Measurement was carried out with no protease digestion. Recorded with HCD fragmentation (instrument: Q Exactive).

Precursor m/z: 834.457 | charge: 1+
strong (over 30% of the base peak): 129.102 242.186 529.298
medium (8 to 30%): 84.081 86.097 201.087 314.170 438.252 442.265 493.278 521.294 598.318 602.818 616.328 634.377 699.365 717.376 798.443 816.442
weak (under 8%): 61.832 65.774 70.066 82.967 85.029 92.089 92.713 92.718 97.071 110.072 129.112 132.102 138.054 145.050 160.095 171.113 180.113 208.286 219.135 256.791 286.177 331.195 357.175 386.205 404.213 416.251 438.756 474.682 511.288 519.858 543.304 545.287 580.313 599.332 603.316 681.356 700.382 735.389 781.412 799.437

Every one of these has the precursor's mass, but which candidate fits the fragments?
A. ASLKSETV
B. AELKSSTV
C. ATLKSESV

AELKSSTV (B).

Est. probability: 99%
Peak assignments:
242.186: internal LK
529.298: b5
521.294: y5
634.377: y6
84.081: Imm-K-NH3
201.087: b2
442.265: b4
616.328: b6
314.170: b3
717.376: b7
598.318: b6-H2O
86.097: Imm-L/I
699.365: b7-H2O
816.442: p-H2O
511.288: b5-H2O
404.213: internal KSST
219.135: y2
286.177: a3
416.251: internal LKSS